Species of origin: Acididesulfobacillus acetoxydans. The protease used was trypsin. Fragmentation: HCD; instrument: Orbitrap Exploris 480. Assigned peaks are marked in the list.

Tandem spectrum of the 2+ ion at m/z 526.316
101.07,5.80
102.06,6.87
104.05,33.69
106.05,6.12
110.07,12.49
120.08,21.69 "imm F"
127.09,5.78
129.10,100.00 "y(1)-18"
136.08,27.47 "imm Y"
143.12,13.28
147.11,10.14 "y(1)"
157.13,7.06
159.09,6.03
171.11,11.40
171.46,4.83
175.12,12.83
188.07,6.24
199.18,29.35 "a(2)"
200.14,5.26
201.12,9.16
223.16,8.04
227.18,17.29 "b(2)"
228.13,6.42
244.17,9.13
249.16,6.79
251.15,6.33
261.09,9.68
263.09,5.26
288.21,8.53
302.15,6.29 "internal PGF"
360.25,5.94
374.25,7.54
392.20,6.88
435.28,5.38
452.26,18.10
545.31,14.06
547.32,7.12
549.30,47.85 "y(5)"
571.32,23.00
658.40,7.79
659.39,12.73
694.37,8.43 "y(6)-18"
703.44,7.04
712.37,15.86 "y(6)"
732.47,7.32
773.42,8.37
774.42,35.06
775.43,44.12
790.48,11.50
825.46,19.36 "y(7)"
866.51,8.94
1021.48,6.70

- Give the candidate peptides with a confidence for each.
  LLIYPGFTK
ID confidence: fairly confident, 95%
Competing matches: none

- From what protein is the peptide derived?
  Patatin/Phospholipase A2-related protein (DEACI_0855, A0A8S0XCP9), residues 60 to 68.

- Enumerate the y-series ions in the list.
  y1, y5, y6 and y7.